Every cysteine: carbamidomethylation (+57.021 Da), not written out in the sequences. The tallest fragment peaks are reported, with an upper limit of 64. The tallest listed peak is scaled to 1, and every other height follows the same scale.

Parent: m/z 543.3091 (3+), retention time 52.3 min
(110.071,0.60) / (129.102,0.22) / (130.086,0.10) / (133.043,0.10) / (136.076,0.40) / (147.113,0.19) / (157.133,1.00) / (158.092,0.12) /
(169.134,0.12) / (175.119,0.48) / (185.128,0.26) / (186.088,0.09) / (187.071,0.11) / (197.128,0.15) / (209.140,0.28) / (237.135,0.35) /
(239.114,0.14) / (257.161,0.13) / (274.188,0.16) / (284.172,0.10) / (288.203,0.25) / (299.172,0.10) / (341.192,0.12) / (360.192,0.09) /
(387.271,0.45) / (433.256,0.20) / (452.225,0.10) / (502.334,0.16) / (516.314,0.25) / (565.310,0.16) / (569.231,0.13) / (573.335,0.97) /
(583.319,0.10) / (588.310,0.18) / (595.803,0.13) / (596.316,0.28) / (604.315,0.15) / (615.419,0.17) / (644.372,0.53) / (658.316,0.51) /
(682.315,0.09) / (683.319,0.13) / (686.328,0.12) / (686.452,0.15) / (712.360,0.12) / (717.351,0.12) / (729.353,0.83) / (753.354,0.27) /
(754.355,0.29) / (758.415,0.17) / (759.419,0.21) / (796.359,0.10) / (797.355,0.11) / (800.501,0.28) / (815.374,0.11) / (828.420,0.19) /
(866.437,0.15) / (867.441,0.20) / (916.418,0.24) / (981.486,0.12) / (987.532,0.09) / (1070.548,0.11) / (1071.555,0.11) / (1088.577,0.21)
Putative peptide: ERISGDAVNALLNKK
Confidence: almost certain
Mods: none; Precursor error: +0.1 ppm; From protein: Acetate kinase (ackA, A0A857DHN5); Protein's organism: Dehalobacter restrictus; Neutral mass: 1626.905 Da
Ions assigned: 129.102 y1-H2O, 130.086 y1-NH3, 147.113 y1, 502.334 y4, 615.419 y5, 658.316 b6, 686.452 y6, 729.353 b7, 800.501 y7, 828.420 b8
Apparently also in the isolation window: ALNTHTDLNAGELVR, 3+, precursor 541.95. Ions: 175.119 y1, 185.128 b2, 274.188 y2, 299.172 b3, 387.271 y3, 516.314 y4, 573.335 y5, 644.372 y6, 753.354 b7, 758.415 y7, 866.437 b8

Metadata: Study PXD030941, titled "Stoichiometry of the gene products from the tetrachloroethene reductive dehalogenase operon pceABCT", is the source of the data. The sample originates from Dehalobacter restrictus. Cell-free extracts and soluble and membrane fractions from cultures grown on H2 with tetrachloroethene were analysed by discovery shotgun proteomics. These runs guided peptide selection for a targeted, heavy-peptide quantification. The proteins had been digested by trypsin. Setup: Orbitrap Exploris 480, HCD.